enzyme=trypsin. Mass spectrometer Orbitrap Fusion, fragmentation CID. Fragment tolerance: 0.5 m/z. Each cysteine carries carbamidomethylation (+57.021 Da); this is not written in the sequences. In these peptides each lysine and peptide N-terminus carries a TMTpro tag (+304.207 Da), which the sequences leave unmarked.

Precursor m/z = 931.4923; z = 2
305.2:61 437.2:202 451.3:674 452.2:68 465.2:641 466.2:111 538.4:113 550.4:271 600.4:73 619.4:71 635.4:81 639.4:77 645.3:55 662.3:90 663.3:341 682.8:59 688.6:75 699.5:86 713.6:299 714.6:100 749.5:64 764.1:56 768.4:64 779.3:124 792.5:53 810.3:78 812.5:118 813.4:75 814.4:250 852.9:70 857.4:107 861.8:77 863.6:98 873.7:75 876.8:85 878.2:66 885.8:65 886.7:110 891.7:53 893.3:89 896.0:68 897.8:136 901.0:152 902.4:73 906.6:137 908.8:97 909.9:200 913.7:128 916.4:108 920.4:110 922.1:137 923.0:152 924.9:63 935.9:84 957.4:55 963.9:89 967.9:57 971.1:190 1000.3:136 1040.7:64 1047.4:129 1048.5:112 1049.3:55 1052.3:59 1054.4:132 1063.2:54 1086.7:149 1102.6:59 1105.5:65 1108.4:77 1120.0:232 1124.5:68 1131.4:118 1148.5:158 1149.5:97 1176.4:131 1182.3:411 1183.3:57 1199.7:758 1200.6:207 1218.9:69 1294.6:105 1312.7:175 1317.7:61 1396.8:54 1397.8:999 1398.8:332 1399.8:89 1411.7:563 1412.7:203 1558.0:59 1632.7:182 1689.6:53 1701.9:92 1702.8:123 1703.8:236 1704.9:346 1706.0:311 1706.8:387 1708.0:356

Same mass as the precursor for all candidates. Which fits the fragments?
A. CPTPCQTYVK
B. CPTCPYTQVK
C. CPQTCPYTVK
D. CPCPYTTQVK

A
Matched b and y ions stand at 16 for A, 12 for B, 9 for C and 8 for D.

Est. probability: 99%
Annotation: a1+ at 437.2; y1+ at 451.3; y1+ isotope at 452.2; b1+ at 465.2; b1+ isotope at 466.2; y2+ at 550.4; y7++ at 600.4; a3+ at 635.4; b3-H2O+ at 645.3; b3+ at 663.3; y9++ at 699.5; y4+ at 814.4; b5-H2O+ at 902.4; b5+ at 920.4; y6+ at 1102.6; y7+ at 1199.7; y7+ isotope at 1200.6; b8-H2O+ at 1294.6; b8+ at 1312.7; y9+ at 1397.8; y9+ isotope at 1398.8; b9+ at 1411.7; b9+ isotope at 1412.7